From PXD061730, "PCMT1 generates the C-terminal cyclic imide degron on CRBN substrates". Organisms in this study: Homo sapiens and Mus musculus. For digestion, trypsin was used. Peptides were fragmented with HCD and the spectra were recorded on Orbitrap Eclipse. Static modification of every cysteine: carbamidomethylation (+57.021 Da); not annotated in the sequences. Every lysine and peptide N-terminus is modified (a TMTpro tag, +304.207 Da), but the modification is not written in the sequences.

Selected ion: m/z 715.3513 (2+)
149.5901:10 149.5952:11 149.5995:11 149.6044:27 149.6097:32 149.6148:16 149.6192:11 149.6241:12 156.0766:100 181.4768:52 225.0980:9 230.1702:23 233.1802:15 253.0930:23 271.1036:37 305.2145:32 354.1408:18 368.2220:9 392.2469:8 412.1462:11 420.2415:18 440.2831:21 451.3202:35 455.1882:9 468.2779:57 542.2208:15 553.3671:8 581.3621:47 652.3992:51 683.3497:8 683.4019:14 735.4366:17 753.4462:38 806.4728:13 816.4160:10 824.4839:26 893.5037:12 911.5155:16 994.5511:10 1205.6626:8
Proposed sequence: YLATASTM(+15.99)DH
Assignment confidence: confident, 99%
Elemental formula: C55[13C]7H97N13[15N]2O21S
Mass error: +0.1 ppm
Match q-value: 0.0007
Neutral mass: 1428.688 Da
Specificity: one end was not made by the enzyme
Stretches of unproven order: T7-M8
Assignments: y1 = 156.0766, y2-H2O = 253.0930, y2 = 271.1036, whole tag = 305.2145, y3-CH4SO = 354.1408, a1 = 440.2831, y4-CH4SO = 455.1882, b1 = 468.2779, y5-CH4SO = 542.2208, a2 = 553.3671, b2 = 581.3621, b3 = 652.3992, precursor-CH4SO++ = 683.3497, b4-H2O = 735.4366, b4 = 753.4462, b5-H2O = 806.4728, b5 = 824.4839, b6-H2O = 893.5037, b6 = 911.5155, b7-H2O = 994.5511